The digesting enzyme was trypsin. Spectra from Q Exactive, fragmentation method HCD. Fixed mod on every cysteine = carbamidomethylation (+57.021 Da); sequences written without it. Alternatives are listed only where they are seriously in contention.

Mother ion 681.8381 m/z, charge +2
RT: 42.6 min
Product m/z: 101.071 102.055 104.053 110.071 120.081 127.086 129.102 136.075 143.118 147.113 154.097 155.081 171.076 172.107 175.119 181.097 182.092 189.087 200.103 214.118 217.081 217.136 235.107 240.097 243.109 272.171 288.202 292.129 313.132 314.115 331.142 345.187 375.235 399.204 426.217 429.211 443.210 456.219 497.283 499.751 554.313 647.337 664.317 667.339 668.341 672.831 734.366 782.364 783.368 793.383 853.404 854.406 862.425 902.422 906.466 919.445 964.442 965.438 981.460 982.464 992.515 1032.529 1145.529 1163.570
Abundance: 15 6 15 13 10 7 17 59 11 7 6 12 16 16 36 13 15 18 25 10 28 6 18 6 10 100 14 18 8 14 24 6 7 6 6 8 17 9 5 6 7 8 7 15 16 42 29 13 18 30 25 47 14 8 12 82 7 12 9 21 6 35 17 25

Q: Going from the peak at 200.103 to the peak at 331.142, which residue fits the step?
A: Subtraction gives 131.039, which matches the residue mass of methionine (M) (131.040).

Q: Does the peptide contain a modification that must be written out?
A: None to report.

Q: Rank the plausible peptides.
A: {"QAMLGQSTEELR": "99%"}

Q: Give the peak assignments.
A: {"a1": 101.071, "immonium E": 102.055, "immonium M": 104.053, "a2": 172.107, "y1": 175.119, "b2-H2O": 182.092, "b2": 200.103, "y2": 288.202, "b3-H2O": 313.132, "b3-NH3": 314.115, "b3": 331.142, "b4-H2O": 426.217, "y5": 647.337, "precursor-H2O++": 672.831, "y6": 734.366, "y7": 862.425, "y8-NH3": 902.422, "y8": 919.445, "y9": 1032.529, "y10": 1163.570}

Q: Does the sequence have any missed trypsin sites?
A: Count: 0.

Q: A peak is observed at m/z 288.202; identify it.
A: m/z 288.202, ion y2, the last 2 residues (LR), charge 1+.